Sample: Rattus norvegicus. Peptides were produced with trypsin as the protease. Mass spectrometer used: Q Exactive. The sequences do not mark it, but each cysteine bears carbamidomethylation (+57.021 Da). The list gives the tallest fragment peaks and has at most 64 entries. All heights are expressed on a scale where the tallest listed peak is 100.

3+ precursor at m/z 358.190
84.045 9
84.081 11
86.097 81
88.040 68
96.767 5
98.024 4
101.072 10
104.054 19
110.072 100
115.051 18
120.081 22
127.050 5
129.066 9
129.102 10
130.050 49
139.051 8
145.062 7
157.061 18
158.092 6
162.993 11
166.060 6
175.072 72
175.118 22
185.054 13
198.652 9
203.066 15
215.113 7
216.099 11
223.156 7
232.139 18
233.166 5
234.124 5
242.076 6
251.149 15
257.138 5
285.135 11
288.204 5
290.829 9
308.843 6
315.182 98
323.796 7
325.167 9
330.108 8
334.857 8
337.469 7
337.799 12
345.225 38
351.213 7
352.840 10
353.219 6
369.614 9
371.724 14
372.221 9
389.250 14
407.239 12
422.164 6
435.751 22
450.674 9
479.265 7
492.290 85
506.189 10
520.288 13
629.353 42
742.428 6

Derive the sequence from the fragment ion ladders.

The precursor at m/z 358.190, charge 3+, has a neutral mass of 1071.548 Da.

y series (read from the C-terminus; start 19.018, water plus a proton):
y1 175.118: +156.100 = R
y2 232.139: +57.021 = G
y3 345.225: +113.086 = L/I
y4 492.290: +147.065 = F
y5 629.353: +137.063 = H
y6 742.428: +113.075 = L/I
Interval from the last y ion to the full peptide (MH+): 330.13 = an unassigned stretch

Together the steps give [330.13]LHFLGR, with each open stretch written as its mass. Each L may be isoleucine.

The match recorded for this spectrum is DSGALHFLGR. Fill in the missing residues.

330.13 Da is DSGA, whose residues add up to 330.118.
The whole peptide comes to 1071.546 Da, against 1071.548 measured.

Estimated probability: 99%
Peak assignments: {"110.072": "immonium H", "315.182": "y(5)++", "492.290": "y(4)", "86.097": "immonium L/I", "175.072": "a(2)", "88.040": "a(1)", "629.353": "y(5)", "345.225": "y(3)", "435.751": "y(8)++", "120.081": "immonium F", "175.118": "y(1)", "232.139": "y(2)", "203.066": "b(2)", "251.149": "internal LH", "371.724": "y(6)++", "185.054": "b(2)-H2O", "407.239": "y(7)++", "216.099": "internal SGA", "285.135": "internal HF", "101.072": "internal GA-CO", "129.066": "internal GA", "145.062": "internal SG", "223.156": "internal LH-CO", "479.265": "y(9)++", "215.113": "y(2)-NH3", "742.428": "y(6)", "242.076": "b(3)-H2O", "158.092": "y(1)-NH3", "127.050": "internal SG-H2O", "257.138": "internal HF-CO"}